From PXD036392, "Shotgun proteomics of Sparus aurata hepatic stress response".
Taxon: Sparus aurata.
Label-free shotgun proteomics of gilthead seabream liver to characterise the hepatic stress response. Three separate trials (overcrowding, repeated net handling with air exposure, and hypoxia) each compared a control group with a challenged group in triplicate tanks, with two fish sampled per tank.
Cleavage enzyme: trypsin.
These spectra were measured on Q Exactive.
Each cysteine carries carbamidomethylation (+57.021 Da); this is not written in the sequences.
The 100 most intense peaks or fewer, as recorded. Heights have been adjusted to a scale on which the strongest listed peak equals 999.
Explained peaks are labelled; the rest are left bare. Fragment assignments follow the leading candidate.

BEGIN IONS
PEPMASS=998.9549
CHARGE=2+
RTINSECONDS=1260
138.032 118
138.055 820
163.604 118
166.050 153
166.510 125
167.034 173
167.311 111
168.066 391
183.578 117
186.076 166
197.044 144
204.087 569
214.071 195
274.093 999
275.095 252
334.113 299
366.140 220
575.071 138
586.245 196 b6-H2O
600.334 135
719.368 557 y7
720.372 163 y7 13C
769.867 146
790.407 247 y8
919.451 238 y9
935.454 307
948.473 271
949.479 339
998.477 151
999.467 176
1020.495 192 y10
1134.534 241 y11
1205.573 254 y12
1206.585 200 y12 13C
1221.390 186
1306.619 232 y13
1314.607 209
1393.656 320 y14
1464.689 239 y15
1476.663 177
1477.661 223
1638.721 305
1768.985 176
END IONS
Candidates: {"SSQETASTANTEAPSTTASR": 0.90}
Elemental formula: C77H129N25O37 | Mass error: -1.4 ppm | Matched intensity: 28% | Cleavages seen: 9 of 19 | Protein's organism: Sparus aurata | Order not shown by the fragments: S1-T5, P14-R20